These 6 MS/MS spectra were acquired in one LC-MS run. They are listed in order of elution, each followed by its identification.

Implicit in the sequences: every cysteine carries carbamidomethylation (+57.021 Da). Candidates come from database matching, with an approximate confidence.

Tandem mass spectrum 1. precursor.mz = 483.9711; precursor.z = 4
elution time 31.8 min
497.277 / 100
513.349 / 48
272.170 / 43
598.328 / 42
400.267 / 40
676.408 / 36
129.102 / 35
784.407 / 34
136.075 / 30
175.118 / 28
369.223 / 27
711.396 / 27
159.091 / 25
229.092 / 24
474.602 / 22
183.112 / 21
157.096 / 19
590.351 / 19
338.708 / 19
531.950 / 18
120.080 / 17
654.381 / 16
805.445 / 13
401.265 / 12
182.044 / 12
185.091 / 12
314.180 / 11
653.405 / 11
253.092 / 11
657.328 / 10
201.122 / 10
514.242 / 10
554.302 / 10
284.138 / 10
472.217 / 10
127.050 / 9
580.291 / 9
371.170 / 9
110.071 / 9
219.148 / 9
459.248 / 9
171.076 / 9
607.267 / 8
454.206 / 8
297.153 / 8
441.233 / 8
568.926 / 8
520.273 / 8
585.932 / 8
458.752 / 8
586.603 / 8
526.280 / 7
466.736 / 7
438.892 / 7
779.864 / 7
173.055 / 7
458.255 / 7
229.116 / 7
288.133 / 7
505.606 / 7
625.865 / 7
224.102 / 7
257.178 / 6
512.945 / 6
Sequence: LDM[Oxidation]EDHQDQEYIKPR
Estimated probability: 0.99
Lower-ranked matches: nothing close
Theoretical neutral mass: 1931.8683 Da | Bond coverage: 9 of 14 | Neutral mass: 1931.855 Da
Marked peaks:
  110.071 Imm-H
  136.075 Imm-Y
  175.118 y1
  201.122 a2
  229.116 b2
  257.178 y4(2+)
  272.170 y2
  338.708 y5(2+)
  400.267 y3
  458.255 y7-H2O(2+)
  458.752 y7-NH3(2+)
  513.349 y4
  568.926 y13(3+)
  580.291 y9-NH3(2+)
  607.267 y14(3+)
  657.328 y10(2+)
  676.408 y5
  805.445 y6

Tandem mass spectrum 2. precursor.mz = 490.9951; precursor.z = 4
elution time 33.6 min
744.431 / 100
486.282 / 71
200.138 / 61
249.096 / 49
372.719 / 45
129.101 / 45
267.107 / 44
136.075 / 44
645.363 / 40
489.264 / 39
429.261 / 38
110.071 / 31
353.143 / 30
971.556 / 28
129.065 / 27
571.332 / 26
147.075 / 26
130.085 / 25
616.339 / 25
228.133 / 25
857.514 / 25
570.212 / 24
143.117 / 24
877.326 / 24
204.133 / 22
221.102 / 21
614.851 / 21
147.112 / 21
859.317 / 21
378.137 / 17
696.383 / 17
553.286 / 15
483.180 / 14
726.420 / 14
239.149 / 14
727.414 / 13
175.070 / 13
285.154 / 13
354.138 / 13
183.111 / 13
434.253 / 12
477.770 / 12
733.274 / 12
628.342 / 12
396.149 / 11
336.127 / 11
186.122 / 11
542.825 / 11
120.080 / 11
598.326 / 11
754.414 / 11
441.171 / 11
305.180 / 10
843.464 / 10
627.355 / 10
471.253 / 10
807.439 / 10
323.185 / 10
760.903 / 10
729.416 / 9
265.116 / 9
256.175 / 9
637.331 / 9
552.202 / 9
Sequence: SSEHEYSGLNIVRPSTGK
Estimated probability: 0.99
Lower-ranked matches: nothing close
Theoretical neutral mass: 1959.9650 Da | Bond coverage: 15 of 17 | Neutral mass: 1959.951 Da
Marked peaks:
  110.071 Imm-H
  129.101 y1-H2O
  130.085 y1-NH3
  136.075 Imm-Y
  147.075 a2
  147.112 y1
  175.070 b2
  186.122 y2-H2O
  200.138 internal-LN-CO
  204.133 y2
  228.133 internal-LN
  249.096 internal-EH-H2O
  256.175 internal-VR
  267.107 internal-EH
  285.154 internal-GLN
  305.180 y3
  323.185 y6(2+)
  336.127 internal-SEH-H2O
  354.138 internal-SEH
  372.719 y7(2+)
  378.137 internal-EHE-H2O
  396.149 internal-EHE
  429.261 y8(2+)
  441.171 b4
  471.253 y5-H2O
  477.770 y9-NH3(2+)
  483.180 internal-SEHE
  486.282 y9(2+)
  489.264 y5
  542.825 y10(2+)
  552.202 b5-H2O
  553.286 y15(3+)
  570.212 b5
  571.332 y11(2+)
  614.851 y12(2+)
  627.355 y6-H2O
  628.342 y6-NH3
  645.363 y6
  696.383 y13(2+)
  726.420 y7-H2O
  733.274 b6
  744.431 y7
  760.903 y14(2+)
  857.514 y8
  859.317 b8-H2O
  877.326 b8
  971.556 y9

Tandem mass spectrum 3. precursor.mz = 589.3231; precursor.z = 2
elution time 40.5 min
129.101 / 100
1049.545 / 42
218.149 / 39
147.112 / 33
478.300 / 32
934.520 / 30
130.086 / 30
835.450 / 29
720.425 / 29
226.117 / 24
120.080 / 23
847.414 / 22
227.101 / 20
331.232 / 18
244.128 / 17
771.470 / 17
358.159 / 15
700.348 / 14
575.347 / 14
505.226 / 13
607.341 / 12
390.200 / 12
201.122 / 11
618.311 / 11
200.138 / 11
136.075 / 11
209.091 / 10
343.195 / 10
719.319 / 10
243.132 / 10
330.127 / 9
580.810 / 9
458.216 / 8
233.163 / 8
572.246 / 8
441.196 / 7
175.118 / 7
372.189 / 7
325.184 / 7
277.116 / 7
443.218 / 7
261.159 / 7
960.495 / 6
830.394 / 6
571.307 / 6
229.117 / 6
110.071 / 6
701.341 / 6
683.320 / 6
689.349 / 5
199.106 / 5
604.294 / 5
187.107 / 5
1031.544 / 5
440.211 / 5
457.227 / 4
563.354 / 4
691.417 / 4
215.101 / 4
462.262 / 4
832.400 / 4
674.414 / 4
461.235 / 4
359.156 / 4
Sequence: KDVDLEFLAK
Estimated probability: 0.99
Lower-ranked matches: nothing close
Theoretical neutral mass: 1176.6390 Da | Bond coverage: 9 of 9 | Neutral mass: 1176.632 Da
Marked peaks:
  120.080 Imm-F
  129.101 y1-H2O
  130.086 y1-NH3
  147.112 y1
  187.107 internal-DV-CO
  200.138 y2-H2O
  201.122 y2-NH3
  215.101 internal-DV
  218.149 y2
  226.117 b2-H2O
  227.101 b2-NH3
  229.117 internal-DL
  233.163 internal-FL-CO
  243.132 internal-LE
  244.128 b2
  261.159 internal-FL
  277.116 internal-EF
  325.184 b3-H2O
  330.127 internal-DVD
  331.232 y3
  343.195 b3
  358.159 internal-DLE
  372.189 internal-LEF-H2O
  390.200 internal-LEF
  440.211 b4-H2O
  441.196 b4-NH3
  457.227 internal-VDLE
  461.235 internal-EFLA
  478.300 y4
  505.226 internal-DLEF
  571.307 b5
  580.810 precursor-NH3(2+)
  607.341 y5
  683.320 b6-NH3
  700.348 b6
  720.425 y6
  830.394 b7-NH3
  835.450 y7
  847.414 b7
  934.520 y8
  960.495 b8
  1031.544 b9
  1049.545 y9

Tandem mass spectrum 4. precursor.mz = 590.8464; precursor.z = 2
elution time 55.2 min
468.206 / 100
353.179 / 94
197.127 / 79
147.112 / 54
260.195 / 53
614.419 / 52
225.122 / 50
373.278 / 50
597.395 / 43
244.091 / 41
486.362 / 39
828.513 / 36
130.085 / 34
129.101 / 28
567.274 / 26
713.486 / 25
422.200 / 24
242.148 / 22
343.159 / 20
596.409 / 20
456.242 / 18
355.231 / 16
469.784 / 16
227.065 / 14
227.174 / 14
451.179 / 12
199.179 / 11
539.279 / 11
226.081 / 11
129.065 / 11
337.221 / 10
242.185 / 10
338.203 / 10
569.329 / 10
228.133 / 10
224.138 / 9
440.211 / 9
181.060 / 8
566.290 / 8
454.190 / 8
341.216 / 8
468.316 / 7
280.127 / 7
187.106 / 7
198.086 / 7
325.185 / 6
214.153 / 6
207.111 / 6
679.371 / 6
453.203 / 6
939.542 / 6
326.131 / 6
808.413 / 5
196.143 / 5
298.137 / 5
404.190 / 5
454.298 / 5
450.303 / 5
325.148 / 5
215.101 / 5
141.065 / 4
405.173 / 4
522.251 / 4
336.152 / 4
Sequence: [Gln->pyro-Glu]-QLQDVQILLK
Estimated probability: 0.99
Lower-ranked matches: nothing close
Theoretical neutral mass: 1179.6863 Da | Bond coverage: 8 of 9 | Neutral mass: 1179.678 Da
Marked peaks:
  129.101 y1-H2O
  130.085 y1-NH3
  147.112 y1
  187.106 internal-DV-CO
  197.127 a2
  199.179 internal-IL-CO
  207.111 b2-H2O
  214.153 internal-LQ-CO
  215.101 internal-DV
  225.122 b2
  227.174 internal-IL
  228.133 internal-VQ
  242.148 internal-LQ
  242.185 y2-H2O
  244.091 internal-QD
  260.195 y2
  325.185 a3
  336.152 b3-NH3
  341.216 internal-VQI
  343.159 internal-QDV
  353.179 b3
  355.231 internal-QIL
  373.278 y3
  440.211 a4
  451.179 b4-NH3
  454.298 internal-VQIL
  456.242 internal-LQDV
  468.206 b4
  468.316 internal-QILL
  469.784 y8-H2O(2+)
  486.362 y4
  539.279 a5
  567.274 b5
  597.395 y5-NH3
  614.419 y5
  713.486 y6
  808.413 b7
  828.513 y7
  939.542 y8-NH3

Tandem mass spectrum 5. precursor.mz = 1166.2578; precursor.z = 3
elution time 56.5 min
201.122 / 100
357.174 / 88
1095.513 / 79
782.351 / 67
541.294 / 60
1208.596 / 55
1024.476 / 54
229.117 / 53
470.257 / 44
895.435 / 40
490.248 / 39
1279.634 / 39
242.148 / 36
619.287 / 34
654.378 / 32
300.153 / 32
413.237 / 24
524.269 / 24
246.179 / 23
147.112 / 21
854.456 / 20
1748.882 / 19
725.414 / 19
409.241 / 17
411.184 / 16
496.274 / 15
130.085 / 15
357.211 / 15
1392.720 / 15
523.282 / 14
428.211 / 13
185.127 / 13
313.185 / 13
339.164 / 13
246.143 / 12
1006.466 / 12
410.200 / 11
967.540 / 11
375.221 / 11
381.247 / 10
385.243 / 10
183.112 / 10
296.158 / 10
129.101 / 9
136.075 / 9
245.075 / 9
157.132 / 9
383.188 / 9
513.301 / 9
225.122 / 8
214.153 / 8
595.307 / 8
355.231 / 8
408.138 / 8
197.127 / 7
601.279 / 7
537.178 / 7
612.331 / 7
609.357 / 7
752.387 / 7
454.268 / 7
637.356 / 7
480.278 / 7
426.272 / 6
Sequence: GEQERRSSGPRPPSARDLQLALAELYEDEVK
Estimated probability: 0.90
Lower-ranked matches: nothing close
Theoretical neutral mass: 3495.7706 Da | Bond coverage: 13 of 30 | Neutral mass: 3495.752 Da
Marked peaks:
  129.101 y1-H2O
  130.085 y1-NH3
  136.075 Imm-Y
  147.112 y1
  246.179 y2
  313.185 internal-QLA
  355.231 internal-LQL
  357.174 internal-DLQ
  357.211 y3-H2O
  375.221 y3
  408.138 internal-YED
  426.272 internal-LQLA
  470.257 internal-DLQL
  490.248 y4
  537.178 internal-YEDE
  601.279 y5-H2O
  619.287 y5
  782.351 y6
  895.435 y7
  1006.466 y8-H2O
  1024.476 y8
  1095.513 y9
  1208.596 y10
  1279.634 y11
  1392.720 y12
  1748.882 b16

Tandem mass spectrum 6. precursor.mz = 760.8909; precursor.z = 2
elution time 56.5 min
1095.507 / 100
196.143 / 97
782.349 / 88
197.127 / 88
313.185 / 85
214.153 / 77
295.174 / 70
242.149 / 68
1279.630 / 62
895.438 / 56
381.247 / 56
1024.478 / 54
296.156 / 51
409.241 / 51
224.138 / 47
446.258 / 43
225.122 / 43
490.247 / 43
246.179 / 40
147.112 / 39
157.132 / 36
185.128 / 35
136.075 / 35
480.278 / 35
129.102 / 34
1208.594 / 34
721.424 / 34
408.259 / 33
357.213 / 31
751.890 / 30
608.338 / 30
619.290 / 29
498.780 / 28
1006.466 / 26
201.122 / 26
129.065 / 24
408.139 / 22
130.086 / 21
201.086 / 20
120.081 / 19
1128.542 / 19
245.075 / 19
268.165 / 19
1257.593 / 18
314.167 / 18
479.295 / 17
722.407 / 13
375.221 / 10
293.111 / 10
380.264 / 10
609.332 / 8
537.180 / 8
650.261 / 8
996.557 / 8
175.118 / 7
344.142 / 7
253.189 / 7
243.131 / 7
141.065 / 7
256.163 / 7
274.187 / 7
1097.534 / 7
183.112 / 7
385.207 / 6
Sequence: QLALAELYEDEVK
Estimated probability: 0.99
Lower-ranked matches: nothing close
Theoretical neutral mass: 1519.7770 Da | Bond coverage: 11 of 12 | Neutral mass: 1519.767 Da
Marked peaks:
  129.102 y1-H2O
  130.086 y1-NH3
  136.075 Imm-Y
  147.112 y1
  157.132 internal-LA-CO
  185.128 internal-LA
  201.086 internal-AE
  214.153 a2
  224.138 b2-H2O
  225.122 b2-NH3
  242.149 b2
  243.131 internal-EL
  245.075 internal-ED
  246.179 y2
  256.163 internal-ALA
  293.111 internal-YE
  295.174 b3-H2O
  296.156 b3-NH3
  313.185 b3
  314.167 internal-LAE
  344.142 internal-DEV
  357.213 y3-H2O
  375.221 y3
  385.207 internal-ALAE
  408.139 internal-YED
  408.259 b4-H2O
  409.241 b4-NH3
  479.295 b5-H2O
  480.278 b5-NH3
  490.247 y4
  537.180 internal-YEDE
  608.338 b6-H2O
  619.290 y5
  721.424 b7-H2O
  722.407 b7-NH3
  751.890 precursor-H2O(2+)
  782.349 y6
  895.438 y7
  1006.466 y8-H2O
  1024.478 y8
  1095.507 y9
  1128.542 b10-H2O
  1208.594 y10
  1257.593 b11-H2O
  1279.630 y11

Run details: In terms of species, the sample is from Homo sapiens. Method used for fragmentation: HCD.